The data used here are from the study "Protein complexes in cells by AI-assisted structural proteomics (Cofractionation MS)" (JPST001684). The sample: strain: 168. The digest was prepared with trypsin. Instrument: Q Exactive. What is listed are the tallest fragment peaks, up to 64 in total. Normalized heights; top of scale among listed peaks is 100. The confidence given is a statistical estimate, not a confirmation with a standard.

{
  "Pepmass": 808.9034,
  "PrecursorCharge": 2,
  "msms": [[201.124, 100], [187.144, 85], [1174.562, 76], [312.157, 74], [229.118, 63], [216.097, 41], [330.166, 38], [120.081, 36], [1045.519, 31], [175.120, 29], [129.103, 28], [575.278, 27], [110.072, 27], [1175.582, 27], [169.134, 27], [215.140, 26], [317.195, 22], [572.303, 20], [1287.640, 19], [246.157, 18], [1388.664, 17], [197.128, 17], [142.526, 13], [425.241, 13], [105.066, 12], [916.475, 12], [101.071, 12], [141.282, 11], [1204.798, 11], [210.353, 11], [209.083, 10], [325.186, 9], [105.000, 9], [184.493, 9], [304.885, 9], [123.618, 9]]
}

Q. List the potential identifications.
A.
1) DITIEEDLIEEAAR (secure)

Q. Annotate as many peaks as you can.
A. 175.12: y1 | 187.14: int. IT-CO | 197.13: int. IT-H2O | 201.12: a2 | 215.14: int. IT | 229.12: b2 | 246.16: y2 | 312.16: b3-H2O | 317.20: y3 | 330.17: b3 | 425.24: b4-H2O | 572.30: b5 | 575.28: y5 | 916.48: y8 | 1045.52: y9 | 1174.56: y10 | 1287.64: y11

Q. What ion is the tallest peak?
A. The identity of the m/z 201.124 peak is a2: the first 2 residues (DI), charge 1+, minus CO.